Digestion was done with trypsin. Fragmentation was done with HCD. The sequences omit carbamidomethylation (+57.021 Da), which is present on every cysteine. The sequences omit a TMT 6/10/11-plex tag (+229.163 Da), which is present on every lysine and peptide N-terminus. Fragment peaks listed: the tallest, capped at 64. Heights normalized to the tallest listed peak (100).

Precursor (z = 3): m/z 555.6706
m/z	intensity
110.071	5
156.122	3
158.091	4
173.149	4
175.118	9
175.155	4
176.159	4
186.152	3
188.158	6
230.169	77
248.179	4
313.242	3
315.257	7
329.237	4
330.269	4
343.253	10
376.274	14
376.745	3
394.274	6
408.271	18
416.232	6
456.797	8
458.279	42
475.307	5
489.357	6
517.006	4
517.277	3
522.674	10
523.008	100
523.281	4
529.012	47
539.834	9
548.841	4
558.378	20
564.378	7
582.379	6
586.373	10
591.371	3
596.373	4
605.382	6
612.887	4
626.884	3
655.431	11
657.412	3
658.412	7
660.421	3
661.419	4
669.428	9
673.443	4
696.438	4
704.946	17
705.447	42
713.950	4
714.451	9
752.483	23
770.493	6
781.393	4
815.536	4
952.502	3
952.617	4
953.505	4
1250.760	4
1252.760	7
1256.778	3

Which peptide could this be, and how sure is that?
1. LDKPPS[+79.9663]IK - very high

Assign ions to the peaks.
| m/z | ion |
|---|---|
| 523.008 | p-H3PO4^3 |
| 230.169 | whole tag |
| 458.279 | b2 |
| 752.483 | y5-H3PO4 |
| 558.378 | y3-H3PO4 |
| 408.271 | b3^2 |
| 376.274 | y1 |
| 655.431 | y4-H3PO4 |
| 343.253 | b1 |
| 539.834 | b6-H3PO4^2 |
| 456.797 | b4^2 |
| 315.257 | a1 |
| 489.357 | y2 |
| 815.536 | b3 |
| 612.887 | y7-H3PO4^2 |
| 596.373 | b7-H3PO4^2 |
| 376.745 | y5-H3PO4^2 |

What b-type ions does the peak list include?
b1, b2, b3 and b4.